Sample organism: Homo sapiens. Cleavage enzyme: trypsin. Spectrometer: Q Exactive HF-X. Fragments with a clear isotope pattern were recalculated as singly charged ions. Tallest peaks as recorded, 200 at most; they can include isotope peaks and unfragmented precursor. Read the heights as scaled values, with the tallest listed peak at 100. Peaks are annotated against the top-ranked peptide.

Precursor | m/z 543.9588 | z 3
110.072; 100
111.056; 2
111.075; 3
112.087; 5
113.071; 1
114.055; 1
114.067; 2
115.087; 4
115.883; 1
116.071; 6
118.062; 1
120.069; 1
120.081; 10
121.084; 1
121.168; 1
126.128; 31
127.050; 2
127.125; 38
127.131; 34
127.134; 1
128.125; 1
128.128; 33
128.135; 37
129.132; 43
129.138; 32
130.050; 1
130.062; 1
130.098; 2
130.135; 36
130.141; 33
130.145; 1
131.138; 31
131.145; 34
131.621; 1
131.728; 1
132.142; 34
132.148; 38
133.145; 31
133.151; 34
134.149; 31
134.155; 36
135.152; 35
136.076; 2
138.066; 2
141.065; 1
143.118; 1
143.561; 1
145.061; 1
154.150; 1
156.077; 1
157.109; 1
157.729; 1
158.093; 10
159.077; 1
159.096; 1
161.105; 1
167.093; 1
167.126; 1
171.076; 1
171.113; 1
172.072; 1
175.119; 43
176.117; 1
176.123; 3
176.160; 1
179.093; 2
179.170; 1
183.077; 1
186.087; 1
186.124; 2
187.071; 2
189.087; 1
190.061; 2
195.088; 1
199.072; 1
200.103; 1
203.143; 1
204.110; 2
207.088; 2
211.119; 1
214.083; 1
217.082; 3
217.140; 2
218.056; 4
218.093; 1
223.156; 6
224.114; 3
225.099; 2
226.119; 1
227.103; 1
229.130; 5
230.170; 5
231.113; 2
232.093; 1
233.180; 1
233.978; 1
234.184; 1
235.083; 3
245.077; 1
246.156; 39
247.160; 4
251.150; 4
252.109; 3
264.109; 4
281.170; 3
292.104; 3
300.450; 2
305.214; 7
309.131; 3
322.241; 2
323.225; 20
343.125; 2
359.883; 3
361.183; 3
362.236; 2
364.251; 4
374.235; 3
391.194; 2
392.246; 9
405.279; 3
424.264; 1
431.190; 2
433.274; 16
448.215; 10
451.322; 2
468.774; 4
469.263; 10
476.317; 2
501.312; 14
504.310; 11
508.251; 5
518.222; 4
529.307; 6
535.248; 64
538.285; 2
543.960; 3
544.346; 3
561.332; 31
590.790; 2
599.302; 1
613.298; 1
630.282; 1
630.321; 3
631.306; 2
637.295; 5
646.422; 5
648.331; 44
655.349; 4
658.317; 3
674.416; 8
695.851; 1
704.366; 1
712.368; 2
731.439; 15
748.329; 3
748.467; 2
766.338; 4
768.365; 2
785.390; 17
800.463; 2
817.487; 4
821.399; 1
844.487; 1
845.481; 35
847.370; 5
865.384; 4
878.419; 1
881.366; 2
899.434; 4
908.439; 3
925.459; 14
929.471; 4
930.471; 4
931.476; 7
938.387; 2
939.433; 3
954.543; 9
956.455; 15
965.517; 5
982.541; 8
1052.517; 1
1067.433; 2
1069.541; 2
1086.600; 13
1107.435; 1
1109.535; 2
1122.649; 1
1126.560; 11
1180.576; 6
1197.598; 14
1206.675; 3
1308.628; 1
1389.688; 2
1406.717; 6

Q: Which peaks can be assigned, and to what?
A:
  175.12 y1+
  391.19 y3+
  448.22 y4+
  535.25 y5+
  648.33 y6+
  785.39 y7+
  899.43 y8+
  956.46 y9+
  1069.54 y10+
  1126.56 y11+
  1197.60 y12+
  599.30 y12++
  433.27 b1+
  504.31 b2+
  561.33 b3+
  674.42 b4+
  731.44 b5+
  845.48 b6+
  982.54 b7+
  157.11 y1-H2O+
  158.09 y1-NH3+
  431.19 y4-NH3+
  518.22 y5-NH3+
  630.32 y6-H2O+
  631.31 y6-NH3+
  768.37 y7-NH3+
  939.43 y9-NH3+
  1052.52 y10-NH3+
  1109.54 y11-NH3+
  1180.58 y12-NH3+
  590.79 y12-NH3++
  965.52 b7-NH3+
  655.35 b11-NH3++
  405.28 a1+
  476.32 a2+
  646.42 a4+
  817.49 a6+
  954.54 a7+
  538.29 p-NH3+++
  543.96 p+++
  127.05 internal-SG-H2O
  143.12 internal-GL-CO
  145.06 internal-SG
  171.11 internal-GL
  172.07 internal-GN
  189.09 internal-SE-CO
  199.07 internal-SE-H2O
  214.08 internal-SGS-H2O
  217.08 internal-SE
  223.16 internal-HL-CO
  224.11 internal-NH-CO
  232.09 internal-SGS
  251.15 internal-HL
  252.11 internal-NH
  309.13 internal-GNH
  110.07 immonium H
  112.09 immonium R-NH3
  305.21 whole tag
  126.13 tag reporter
  127.13 tag reporter
  127.13 tag reporter
  127.13 tag reporter
  128.13 tag reporter
  128.13 tag reporter
  128.14 tag reporter
  129.13 tag reporter
  129.14 tag reporter
  130.14 tag reporter
  130.14 tag reporter
  130.15 tag reporter
  131.14 tag reporter
  131.15 tag reporter
  132.14 tag reporter
  132.15 tag reporter
  133.15 tag reporter
  133.15 tag reporter
  134.15 tag reporter
  134.16 tag reporter
  135.15 tag reporter
  111.08 immonium H iso1
  159.10 y1-NH3+ iso1
  176.12 y1+ iso1

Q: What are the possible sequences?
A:
1. (+304.21)-QAGLGNHLSGSER [99%]

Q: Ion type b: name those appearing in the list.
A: b1, b2, b3, b4, b5, b6 and b7.

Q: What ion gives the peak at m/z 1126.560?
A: It is y11+ at m/z 1126.560: the last 11 residues (GLGNHLSGSER), charge 1+.